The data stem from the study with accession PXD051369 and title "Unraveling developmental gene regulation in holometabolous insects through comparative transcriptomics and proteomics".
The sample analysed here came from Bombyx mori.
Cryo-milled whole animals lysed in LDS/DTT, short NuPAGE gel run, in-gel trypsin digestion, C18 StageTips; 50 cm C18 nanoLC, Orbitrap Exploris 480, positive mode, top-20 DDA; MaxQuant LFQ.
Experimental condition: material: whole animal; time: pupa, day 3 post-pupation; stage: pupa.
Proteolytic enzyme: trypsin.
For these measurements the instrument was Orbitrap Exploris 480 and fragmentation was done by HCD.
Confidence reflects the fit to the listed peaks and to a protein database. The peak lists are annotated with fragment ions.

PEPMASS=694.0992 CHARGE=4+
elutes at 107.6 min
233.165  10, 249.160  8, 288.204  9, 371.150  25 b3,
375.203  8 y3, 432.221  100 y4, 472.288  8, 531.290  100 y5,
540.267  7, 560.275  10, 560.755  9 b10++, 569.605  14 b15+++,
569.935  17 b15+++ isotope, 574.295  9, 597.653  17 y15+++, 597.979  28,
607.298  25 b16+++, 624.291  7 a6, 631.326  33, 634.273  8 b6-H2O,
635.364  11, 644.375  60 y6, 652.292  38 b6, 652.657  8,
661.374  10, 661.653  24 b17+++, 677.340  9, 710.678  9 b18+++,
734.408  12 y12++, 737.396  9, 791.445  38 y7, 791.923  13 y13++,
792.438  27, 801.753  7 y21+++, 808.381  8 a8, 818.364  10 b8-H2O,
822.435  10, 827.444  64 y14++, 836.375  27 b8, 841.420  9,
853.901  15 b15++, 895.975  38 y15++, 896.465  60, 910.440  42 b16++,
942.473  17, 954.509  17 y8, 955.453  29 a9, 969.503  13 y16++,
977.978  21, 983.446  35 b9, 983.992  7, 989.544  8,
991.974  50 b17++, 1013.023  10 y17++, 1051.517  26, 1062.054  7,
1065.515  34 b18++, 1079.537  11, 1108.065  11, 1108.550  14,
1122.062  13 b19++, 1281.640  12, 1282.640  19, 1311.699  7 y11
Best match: C(pyrocam)ARPPSPSFHADRPFLYFLVGAER
Certainty: leaning
Neutral mass: 2772.368 Da